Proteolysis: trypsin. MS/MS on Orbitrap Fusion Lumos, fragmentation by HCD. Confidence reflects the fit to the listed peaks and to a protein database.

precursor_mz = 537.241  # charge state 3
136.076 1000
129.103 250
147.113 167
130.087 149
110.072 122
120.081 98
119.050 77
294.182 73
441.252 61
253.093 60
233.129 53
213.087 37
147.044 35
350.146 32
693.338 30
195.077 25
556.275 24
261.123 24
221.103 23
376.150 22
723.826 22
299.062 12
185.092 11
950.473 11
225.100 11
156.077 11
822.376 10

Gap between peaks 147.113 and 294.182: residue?
The step is 147.069; phenylalanine (F) has residue mass 147.068 and matches it.

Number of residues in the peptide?
Number of residues: 12.

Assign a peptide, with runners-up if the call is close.
YPDHM[+15.9949]KQ[+0.9840]HDFFK, probability 95%

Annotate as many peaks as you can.
147.11 y1 +K
294.18 y2 +F
441.25 y3 +F
556.28 y4 +D
693.34 y5 +H
822.38 y6 +Q[+0.9840]
950.47 y7 +K
723.83 y11^2
261.12 b2 +YP
376.15 b3 +D
129.10 y1-H2O
130.09 y1-NH3
233.13 a2
185.09 internal PD-CO
213.09 internal PD
225.10 internal DH-CO
253.09 internal DH
350.15 internal PDH
110.07 H immonium
120.08 F immonium
136.08 Y immonium

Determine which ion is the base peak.
The signal at m/z 136.076 is annotated Y immonium: the immonium ion of tyrosine.

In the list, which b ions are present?
b2 and b3.

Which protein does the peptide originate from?
Green fluorescent protein (GFP, P42212, Aequorea victoria), residues 74 to 85.

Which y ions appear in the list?
y1, y2, y3, y4, y5, y6, y7 and y11.